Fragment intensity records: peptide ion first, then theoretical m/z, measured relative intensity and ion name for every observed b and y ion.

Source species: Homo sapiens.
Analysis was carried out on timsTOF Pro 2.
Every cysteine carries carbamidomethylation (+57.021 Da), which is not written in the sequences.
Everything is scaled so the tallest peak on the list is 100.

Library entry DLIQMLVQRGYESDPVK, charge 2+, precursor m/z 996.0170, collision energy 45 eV
342.202	66	b3
343.234	8	y3
458.261	69	y4
470.261	60	b4
601.301	78	b5
674.336	76	y6
714.385	38	b6
894.420	87	y8
1050.521	65	y9
1097.614	100	b9
1154.635	90	b10
1521.773	45	y13
1533.773	64	b13
1649.832	38	y14

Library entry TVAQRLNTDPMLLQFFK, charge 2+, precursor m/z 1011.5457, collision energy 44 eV
441.250	44	y3
569.308	83	y4
682.392	46	y5
795.476	100	y6
999.522	28	b9
1023.570	50	y8

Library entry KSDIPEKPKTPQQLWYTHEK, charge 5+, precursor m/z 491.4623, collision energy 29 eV
271.153	91	b5++
331.161	65	b3
413.214	7	y3
444.245	50	b4
514.262	77	y4
541.298	7	b5
562.819	60	b10++
665.333	75	y10++
670.341	42	b6
675.375	47	b12++
677.325	67	y5
798.436	27	b7
828.431	40	y13++
863.405	100	y6
976.489	71	y7
1023.583	50	b9
1124.631	68	b10

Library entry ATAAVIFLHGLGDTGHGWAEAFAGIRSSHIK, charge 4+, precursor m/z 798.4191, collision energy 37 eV
260.197	79	y2
315.166	59	b4
397.256	18	y3
414.235	86	b5
527.319	38	b6
593.838	63	y11++
674.387	45	b7
684.370	59	b14++
693.878	100	y13++
781.410	53	b16++
786.918	62	y14++
787.471	35	b8
809.920	69	b17++
815.428	71	y15++
883.958	47	y16++
897.526	32	y8
902.960	40	b18++
912.469	72	y17++
924.530	22	b9
962.992	50	y18++
968.564	46	y9
1038.519	38	b21++
1049.017	57	y20++
1094.636	33	b11
1134.069	53	y22++
1186.669	29	y11
1266.684	46	b13
1315.712	22	y12
1332.675	31	y25++
1397.707	24	b28++

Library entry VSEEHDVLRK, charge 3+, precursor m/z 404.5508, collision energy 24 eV
303.214	42	y2
384.230	60	y6++
416.298	48	y3
448.751	58	y7++
513.272	65	y8++
515.366	33	y4
556.788	100	y9++
630.393	52	y5
697.279	49	b6
767.452	31	y6

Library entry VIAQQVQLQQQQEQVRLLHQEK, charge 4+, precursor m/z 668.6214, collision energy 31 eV
276.155	14	y2
384.224	52	y6++
412.255	81	b4
511.809	51	y8++
540.314	27	b5
541.273	60	y4
575.838	52	y9++
639.382	34	b6
640.359	100	y10++
654.357	28	y5
704.389	64	y11++
767.441	25	y6
768.418	37	y12++
832.447	88	y13++
880.525	22	b8
896.477	64	y14++
923.542	54	y7
953.019	59	y15++
1009.561	35	b17++
1017.048	45	y16++
1022.611	42	y8
1130.611	35	y18++
1150.669	21	y9

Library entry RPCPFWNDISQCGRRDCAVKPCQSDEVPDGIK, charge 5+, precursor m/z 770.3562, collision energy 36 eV
254.161	80	b2
414.192	73	b3
479.721	100	b7++
529.298	45	y5
628.366	95	y6
637.293	40	b10++
658.313	84	b5
672.809	92	y12++
757.409	70	y7
872.436	52	y8
901.924	85	y16++
958.435	63	b7
959.468	48	y9
1073.462	43	b8

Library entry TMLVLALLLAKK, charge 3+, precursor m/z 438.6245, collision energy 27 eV
346.180	96	b3
346.245	74	y3
459.329	41	y4
572.413	100	y5
629.369	61	b6
685.497	58	y6
756.534	62	y7
869.618	77	y8
968.687	43	y9

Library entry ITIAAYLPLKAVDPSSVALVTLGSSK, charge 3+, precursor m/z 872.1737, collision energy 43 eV
215.139	74	b2
321.177	62	y3
328.223	79	b3
378.198	24	y4
399.260	40	b4
402.745	47	y8++
470.297	26	b5
491.282	40	y5
542.842	90	b10++
578.360	64	b11++
592.330	59	y6
623.356	81	y13++
633.361	74	b6
680.870	64	y14++
685.408	60	b13++
691.398	56	y7
733.935	42	b14++
746.445	38	b7
804.483	100	y8
820.967	64	b16++
829.970	58	y17++
875.520	87	y9
886.512	67	y18++
935.038	74	y19++
974.588	46	y10
991.580	66	y20++
1061.620	35	y11
1062.619	10	b21++
1073.112	46	y21++
1108.630	46	y22++
1144.149	70	y23++
1148.652	16	y12
1155.714	34	b11
1200.691	82	y24++
1245.705	31	y13
1251.215	40	y25++
1254.782	54	b12
1360.732	5	y14
1369.809	52	b13
1530.837	27	y16

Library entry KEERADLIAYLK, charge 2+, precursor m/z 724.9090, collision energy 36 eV
387.187	77	b3
423.260	98	y3
494.297	100	y4
543.289	92	b4
729.353	58	b6
842.437	74	b7
955.521	64	b8
1026.558	47	b9
1189.621	83	b10
1302.705	73	b11

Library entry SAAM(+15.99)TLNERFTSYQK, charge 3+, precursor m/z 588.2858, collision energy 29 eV
230.114	31	b3
377.149	9	b4
465.246	47	y7++
569.271	18	b10++
586.788	45	y9++
643.330	36	y10++
693.854	54	y11++
767.372	100	y12++
773.383	3	y6
802.891	32	y13++
838.409	26	y14++
990.467	28	b9
1238.583	22	b11
1285.654	4	y10

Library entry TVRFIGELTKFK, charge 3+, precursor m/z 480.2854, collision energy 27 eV
357.224	54	b3
422.276	93	y3
468.282	99	y8++
504.293	100	b4
523.324	30	y4
573.338	22	b10++
617.377	17	b5
619.866	61	y10++
636.408	97	y5
646.872	55	b11++
669.401	51	y11++
674.398	40	b6
765.451	38	y6
803.441	59	b7
822.472	26	y7
916.525	41	b8

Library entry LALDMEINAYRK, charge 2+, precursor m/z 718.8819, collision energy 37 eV
303.214	88	y2
537.314	56	y4
544.280	54	b5
651.357	83	y5
673.323	83	b6
764.441	94	y6
786.407	57	b7
893.484	42	y7
1024.524	100	y8
1139.551	41	y9
1252.635	78	y10